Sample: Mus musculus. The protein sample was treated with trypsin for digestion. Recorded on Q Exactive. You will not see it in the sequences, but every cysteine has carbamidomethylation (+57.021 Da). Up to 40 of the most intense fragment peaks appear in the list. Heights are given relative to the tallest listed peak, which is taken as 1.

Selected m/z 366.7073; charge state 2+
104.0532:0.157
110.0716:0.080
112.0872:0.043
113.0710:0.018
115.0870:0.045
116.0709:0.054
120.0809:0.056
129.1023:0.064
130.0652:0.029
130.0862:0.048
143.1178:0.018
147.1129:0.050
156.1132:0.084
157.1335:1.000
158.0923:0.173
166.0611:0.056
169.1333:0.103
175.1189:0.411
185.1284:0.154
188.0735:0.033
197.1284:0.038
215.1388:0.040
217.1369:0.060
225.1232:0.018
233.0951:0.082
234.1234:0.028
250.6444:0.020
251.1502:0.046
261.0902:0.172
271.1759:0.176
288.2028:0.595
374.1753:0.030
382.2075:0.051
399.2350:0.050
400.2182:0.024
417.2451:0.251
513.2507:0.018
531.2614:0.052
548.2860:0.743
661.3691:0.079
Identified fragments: 129.1023 y1-H2O; 130.0862 y1-NH3; 147.1129 y1; 157.1335 a2; 185.1284 b2; 531.2614 y5-NH3; 548.2860 y5; 661.3691 y6
Peptide matches:
- ALLCAGK (fair)